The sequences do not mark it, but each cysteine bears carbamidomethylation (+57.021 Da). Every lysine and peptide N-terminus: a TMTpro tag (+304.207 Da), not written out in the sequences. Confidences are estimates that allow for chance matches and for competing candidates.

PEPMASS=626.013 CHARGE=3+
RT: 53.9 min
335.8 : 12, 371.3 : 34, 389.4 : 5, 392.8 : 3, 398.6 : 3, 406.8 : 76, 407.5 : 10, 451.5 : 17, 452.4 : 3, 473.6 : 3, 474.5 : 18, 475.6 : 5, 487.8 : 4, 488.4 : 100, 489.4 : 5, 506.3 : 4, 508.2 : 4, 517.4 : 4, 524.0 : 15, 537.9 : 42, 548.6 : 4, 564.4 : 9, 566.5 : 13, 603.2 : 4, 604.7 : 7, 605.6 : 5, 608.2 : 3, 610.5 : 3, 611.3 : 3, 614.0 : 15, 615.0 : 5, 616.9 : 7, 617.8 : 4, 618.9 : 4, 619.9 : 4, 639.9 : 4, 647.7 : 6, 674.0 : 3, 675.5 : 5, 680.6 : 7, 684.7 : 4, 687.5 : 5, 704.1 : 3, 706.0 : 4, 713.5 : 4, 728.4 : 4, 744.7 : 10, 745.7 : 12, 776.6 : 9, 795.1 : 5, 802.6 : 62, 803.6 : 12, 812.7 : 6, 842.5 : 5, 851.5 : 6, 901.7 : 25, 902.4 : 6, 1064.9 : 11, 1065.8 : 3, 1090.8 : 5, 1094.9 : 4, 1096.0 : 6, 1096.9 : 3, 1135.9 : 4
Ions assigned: 389.4: y3+, 745.7: y6+, 802.6: y7+, 901.7: y8+, 451.5: y8++, 1064.9: y9+, 1135.9: y10+, 335.8: b3++, 371.3: b4++, 812.7: b5+, 406.8: b5++, 488.4: b6++, 537.9: b7++, 566.5: b8++, 680.6: b10++, 744.7: b11++, 795.1: b12++, 524.0: y9-H2O++, 803.6: y7+ isotope, 1065.8: y9+ isotope
Proposed peptides:
1) LHDAAYVGDLQTLR (99%)
Modified residues: only the fixed ones; Molecular formula: C77[13C]7H135N21[15N]2O25; Calculated monoisotopic mass: 1875.0175 Da; Intensity explained: 67%; Protein: Ankyrin repeat and SOCS box protein 1 (ASB1, Q9Y576); Position in protein: 41-54; Organism: Homo sapiens; Observed mass: 1875.017 Da; Order not shown by the fragments: L1-D3, D9-L10, L13-R14

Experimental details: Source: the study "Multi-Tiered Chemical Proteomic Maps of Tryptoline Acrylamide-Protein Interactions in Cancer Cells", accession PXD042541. Material from Homo sapiens was analysed. Recorded for this sample: strain: Ramos; material: cells. Protease: trypsin. Precursors were fragmented using CID. Fragment masses are of low resolution, good to about 0.5 m/z.